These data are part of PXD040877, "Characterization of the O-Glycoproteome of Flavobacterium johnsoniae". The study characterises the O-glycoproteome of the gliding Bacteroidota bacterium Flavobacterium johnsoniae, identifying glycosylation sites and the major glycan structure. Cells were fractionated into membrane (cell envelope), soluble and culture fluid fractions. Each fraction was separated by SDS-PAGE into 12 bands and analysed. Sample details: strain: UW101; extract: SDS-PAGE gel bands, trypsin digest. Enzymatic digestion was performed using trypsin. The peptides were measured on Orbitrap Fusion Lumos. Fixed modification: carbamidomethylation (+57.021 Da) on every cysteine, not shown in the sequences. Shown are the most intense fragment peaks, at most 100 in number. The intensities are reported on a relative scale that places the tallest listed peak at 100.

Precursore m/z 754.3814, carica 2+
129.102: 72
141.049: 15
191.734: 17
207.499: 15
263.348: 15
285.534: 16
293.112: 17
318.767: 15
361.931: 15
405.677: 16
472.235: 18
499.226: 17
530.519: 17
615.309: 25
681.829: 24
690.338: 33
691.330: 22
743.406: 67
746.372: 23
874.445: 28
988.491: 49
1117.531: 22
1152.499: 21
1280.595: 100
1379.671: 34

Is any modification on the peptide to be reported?
No, nothing to report.

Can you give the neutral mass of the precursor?
(m/z − 1.00728) × 2 = 1506.748 Da.

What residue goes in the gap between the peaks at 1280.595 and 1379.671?
Spacing 99.076 -> valine (V), residue mass 99.068.

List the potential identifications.
* KVYENMPERVDK | very strong

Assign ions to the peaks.
129.102 = y(1)-H2O, 293.112 = YE internal, 615.309 = b(10)-NH3++, 681.829 = y(11)-NH3++, 690.338 = y(11)++, 743.406 = y(6), 874.445 = y(7), 988.491 = y(8), 1117.531 = y(9), 1280.595 = y(10), 1379.671 = y(11)

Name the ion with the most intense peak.
m/z 1280.595, ion y(10), the last 10 residues (YENMPERVDK), charge 1+.

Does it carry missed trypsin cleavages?
Yes: after K1 and R9 (2 in all).

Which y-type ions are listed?
y6, y7, y8, y9, y10 and y11.